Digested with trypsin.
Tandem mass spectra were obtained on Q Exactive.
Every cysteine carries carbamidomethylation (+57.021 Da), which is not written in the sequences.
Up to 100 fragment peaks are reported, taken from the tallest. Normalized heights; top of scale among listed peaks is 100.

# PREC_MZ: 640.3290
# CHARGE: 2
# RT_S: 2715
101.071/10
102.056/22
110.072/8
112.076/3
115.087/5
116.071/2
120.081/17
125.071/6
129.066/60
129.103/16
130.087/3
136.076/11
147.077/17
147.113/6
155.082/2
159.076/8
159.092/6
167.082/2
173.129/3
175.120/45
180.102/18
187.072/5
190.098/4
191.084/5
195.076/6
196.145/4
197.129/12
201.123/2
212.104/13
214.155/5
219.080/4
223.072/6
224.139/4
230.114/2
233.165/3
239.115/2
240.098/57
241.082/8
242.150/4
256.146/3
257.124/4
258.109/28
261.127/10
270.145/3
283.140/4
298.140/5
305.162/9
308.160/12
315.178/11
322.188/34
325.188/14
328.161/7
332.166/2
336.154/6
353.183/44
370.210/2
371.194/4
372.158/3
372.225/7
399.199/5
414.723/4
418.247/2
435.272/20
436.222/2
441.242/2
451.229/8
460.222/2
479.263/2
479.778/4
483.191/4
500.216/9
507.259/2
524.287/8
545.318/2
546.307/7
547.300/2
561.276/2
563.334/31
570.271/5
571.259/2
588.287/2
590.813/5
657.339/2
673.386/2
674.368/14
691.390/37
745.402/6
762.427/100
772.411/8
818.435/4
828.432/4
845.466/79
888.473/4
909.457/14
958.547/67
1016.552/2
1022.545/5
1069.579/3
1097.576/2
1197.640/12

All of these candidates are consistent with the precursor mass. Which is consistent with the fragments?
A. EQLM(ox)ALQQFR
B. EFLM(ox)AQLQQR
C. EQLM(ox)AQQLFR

EQLM(ox)AQQLFR, choice C.

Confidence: confident
Fragment ions:
immonium Q: 101.071
a1: 102.056
immonium F: 120.081
y1: 175.120
internal M(ox)A-CO: 191.084
internal QL-CO: 214.155
internal M(ox)A: 219.080
a2: 230.114
b2-H2O: 240.098
b2-NH3: 241.082
internal QL: 242.150
internal QQ: 257.124
b2: 258.109
internal LM(ox): 261.127
y2-NH3: 305.162
y2: 322.188
internal AQQ: 328.161
internal LM(ox)A: 332.166
b3-H2O: 353.183
internal QQL: 370.210
b3: 371.194
y3-NH3: 418.247
y3: 435.272
internal QLM(ox)A: 460.222
b4-H2O: 500.216
y4-H2O: 545.318
y4-NH3: 546.307
y4: 563.334
b5-H2O: 571.259
y5-NH3: 674.368
y5: 691.390
y6-NH3: 745.402
y6: 762.427
y7-CH4SO: 845.466
y7: 909.457
y8-CH4SO: 958.547
y8: 1022.545